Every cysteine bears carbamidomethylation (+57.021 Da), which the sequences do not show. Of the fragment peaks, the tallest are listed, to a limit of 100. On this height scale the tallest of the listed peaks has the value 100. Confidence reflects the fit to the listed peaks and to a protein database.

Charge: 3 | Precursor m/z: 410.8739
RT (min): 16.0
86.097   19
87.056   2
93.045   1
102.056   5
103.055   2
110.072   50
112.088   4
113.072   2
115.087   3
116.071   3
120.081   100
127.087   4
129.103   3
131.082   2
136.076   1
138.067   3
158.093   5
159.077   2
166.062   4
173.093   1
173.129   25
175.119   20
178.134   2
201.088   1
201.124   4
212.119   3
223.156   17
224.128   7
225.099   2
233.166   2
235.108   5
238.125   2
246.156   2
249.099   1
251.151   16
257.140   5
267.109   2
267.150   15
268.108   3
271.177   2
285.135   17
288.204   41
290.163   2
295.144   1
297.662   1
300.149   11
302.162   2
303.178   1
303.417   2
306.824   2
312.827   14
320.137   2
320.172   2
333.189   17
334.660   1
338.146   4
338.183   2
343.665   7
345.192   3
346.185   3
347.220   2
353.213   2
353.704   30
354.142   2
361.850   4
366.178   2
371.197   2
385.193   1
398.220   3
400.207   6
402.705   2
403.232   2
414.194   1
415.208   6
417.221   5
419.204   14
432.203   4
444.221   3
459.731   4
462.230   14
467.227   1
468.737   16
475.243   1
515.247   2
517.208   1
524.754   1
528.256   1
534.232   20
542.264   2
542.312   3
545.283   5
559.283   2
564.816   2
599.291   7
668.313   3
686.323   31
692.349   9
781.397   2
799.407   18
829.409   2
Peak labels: 86.097 (L/I immonium), 102.056 (E immonium), 110.072 (H immonium), 112.088 (R-NH3 immonium), 120.081 (F immonium), 131.082 (int(SA-CO)), 158.093 (y1-NH3), 159.077 (int(SA)), 173.129 (int(LS-CO)), 175.119 (y1), 201.124 (int(LS)), 223.156 (int(HL-CO)), 225.099 (int(SH)), 246.156 (y2), 249.099 (int(HE-H2O)), 251.151 (int(HL)), 257.140 (int(FH-CO)), 267.109 (int(HE)), 267.150 (a2), 285.135 (int(FH)), 295.144 (b2), 300.149 (y5++), 312.827 (y8+++), 320.172 (int(HLS-H2O)), 333.189 (y3), 334.660 (y6-H2O++), 338.183 (int(HLS)), 343.665 (y6++), 354.142 (int(SHE)), 361.850 (y9+++), 385.193 (b6++), 398.220 (int(FHL)), 400.207 (y7++), 414.194 (b3-H2O), 432.203 (b3), 444.221 (y4-H2O), 459.731 (y8-H2O++), 462.230 (y4), 467.227 (int(LSHE)), 468.737 (y8++), 475.243 (int(HLSH)), 545.283 (b4), 599.291 (y5), 668.313 (y6-H2O), 686.323 (y6), 781.397 (y7-H2O), 799.407 (y7)
Candidate: FFHLSHESAR
Conf.: 0.99
Chemical formula: C56H79N17O15
Theoretical neutral mass: 1229.5942 Da
Mass error: +4.6 ppm
Explained intensity: 68%
Backbone bonds with an ion: 9 of 9
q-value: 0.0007

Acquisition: The sample was sourced from Candidatus Nitrospira inopinata. The protein sample was treated with trypsin for digestion. Fragment spectra were generated by HCD and measured on Q Exactive HF.